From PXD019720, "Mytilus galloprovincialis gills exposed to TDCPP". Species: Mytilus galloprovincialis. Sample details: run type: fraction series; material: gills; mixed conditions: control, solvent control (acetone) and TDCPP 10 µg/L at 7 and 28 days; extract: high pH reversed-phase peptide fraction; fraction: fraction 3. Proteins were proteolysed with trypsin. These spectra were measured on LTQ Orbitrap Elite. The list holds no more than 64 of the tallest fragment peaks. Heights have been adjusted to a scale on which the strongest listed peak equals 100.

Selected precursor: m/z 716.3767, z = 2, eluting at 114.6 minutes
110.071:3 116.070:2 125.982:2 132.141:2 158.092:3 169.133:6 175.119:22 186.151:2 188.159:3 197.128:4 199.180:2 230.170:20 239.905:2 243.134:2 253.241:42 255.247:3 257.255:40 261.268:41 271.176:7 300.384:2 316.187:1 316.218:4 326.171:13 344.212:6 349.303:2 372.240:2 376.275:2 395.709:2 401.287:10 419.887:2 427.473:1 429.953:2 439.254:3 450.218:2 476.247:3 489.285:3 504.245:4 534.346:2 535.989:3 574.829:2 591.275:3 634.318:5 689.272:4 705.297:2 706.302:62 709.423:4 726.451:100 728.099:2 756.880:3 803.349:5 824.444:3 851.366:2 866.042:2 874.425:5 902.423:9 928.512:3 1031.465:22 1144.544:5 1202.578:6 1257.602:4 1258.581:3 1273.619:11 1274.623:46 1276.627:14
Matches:
* (tmt)-NC(cam)SDPVELLR: 99%
Modified residues: a TMT 6/10/11-plex tag on the N-terminus and carbamidomethylation on C2 | Chemical formula: C57[13C]4H103N16[15N]O20S | Theoretical neutral mass: 1430.7391 Da | Mass error: -0.1 ppm | Intensity explained: 55% | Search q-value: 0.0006 | Observed mass: 1430.739 Da
Matched peaks:
110.071 3 unassigned
116.070 2 unassigned
125.982 2 unassigned
132.141 2 unassigned
158.092 3 y1-NH3
169.133 6 int. PV-CO
175.119 22 y1
186.151 2 unassigned
188.159 3 unassigned
197.128 4 int. PV
199.180 2 unassigned
230.170 20 intact tag
239.905 2 unassigned
243.134 2 int. EL
253.241 42 unassigned
255.247 3 unassigned
257.255 40 unassigned
261.268 41 unassigned
271.176 7 y2-NH3
300.384 2 unassigned
316.187 1 unassigned
316.218 4 a1
326.171 13 int. PVE
344.212 6 b1
349.303 2 unassigned
372.240 2 unassigned
376.275 2 unassigned
395.709 2 unassigned
401.287 10 y3
419.887 2 unassigned
427.473 1 unassigned
429.953 2 unassigned
439.254 3 int. PVEL
450.218 2 unassigned
476.247 3 a2
489.285 3 unassigned
504.245 4 b2
534.346 2 unassigned
535.989 3 unassigned
574.829 2 unassigned
591.275 3 b3
634.318 5 unassigned
689.272 4 b4-NH3
705.297 2 unassigned
706.302 62 b4
709.423 4 y6-NH3
726.451 100 y6
728.099 2 unassigned
756.880 3 unassigned
803.349 5 b5
824.444 3 y7-NH3
851.366 2 unassigned
866.042 2 unassigned
874.425 5 a6
902.423 9 b6
928.512 3 y8
1031.465 22 b7
1144.544 5 b8
1202.578 6 unassigned
1257.602 4 unassigned
1258.581 3 unassigned
1273.619 11 unassigned
1274.623 46 unassigned
1276.627 14 unassigned